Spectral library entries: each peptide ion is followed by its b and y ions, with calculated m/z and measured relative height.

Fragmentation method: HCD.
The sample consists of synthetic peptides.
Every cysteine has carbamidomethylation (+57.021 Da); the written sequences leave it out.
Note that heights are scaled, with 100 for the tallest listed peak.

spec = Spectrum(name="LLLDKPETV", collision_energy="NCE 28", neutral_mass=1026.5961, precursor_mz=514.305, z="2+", mz=[801.435,227.175,688.351,445.229,914.519,573.324,219.134,118.086,910.524,401.221,809.477,340.259,457.763,455.286], abundance=[100,43,28,23,16,9,5,4,4,3,3,2,2,1], ion=["y7","b2","y6","y4","y8","y5","y2","y1","b8","y7++","b7","b3","y8++","b4"])

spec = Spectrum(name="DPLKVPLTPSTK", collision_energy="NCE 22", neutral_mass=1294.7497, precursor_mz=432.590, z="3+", mz=[432.245,533.293,216.626,325.697,432.763,763.471,553.334,542.342,372.219,267.150,743.430,213.087,382.239,864.519,147.113,335.193,454.266,485.800,646.377,248.160,842.498], abundance=[100,23,22,17,17,16,12,10,9,7,6,5,5,5,4,4,4,4,4,3,2], ion=["y4","y5","y4++","b6++","b8++","b7","b5","y10++","y7++","y5++","y7","b2","b7++","b8","y1","y3","b4","y9++","y6","y2","y8"])

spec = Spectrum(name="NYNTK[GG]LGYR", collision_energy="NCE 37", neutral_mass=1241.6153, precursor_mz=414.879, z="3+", mz=[395.204,508.288,175.119,278.114,338.182,750.426,851.473,493.204,392.156,426.240], abundance=[100,93,39,12,12,9,7,3,2,2], ion=["y3","y4","y1","b2","y2","y5","y6","b4","b3","y6++"])